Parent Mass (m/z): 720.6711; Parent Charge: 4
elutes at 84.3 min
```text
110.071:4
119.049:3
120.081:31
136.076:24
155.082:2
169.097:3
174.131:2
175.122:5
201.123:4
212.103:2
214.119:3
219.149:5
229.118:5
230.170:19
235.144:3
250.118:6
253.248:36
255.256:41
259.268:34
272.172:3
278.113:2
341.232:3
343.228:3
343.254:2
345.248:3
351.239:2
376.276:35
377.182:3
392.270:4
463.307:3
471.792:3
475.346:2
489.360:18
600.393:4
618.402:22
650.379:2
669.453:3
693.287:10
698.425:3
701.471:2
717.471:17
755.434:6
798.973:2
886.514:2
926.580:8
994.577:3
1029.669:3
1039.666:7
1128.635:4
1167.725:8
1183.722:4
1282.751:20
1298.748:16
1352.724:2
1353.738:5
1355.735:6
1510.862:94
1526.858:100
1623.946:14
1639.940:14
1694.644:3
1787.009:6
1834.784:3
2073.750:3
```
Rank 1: no reliable match

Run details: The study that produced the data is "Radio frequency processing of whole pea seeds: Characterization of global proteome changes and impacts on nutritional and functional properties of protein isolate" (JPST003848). Sample origin: Lathyrus oleraceus subsp. oleraceus. Recorded for this sample: material: seed protein isolate. The protease here was trypsin. Measurements were performed with Q Exactive as the instrument.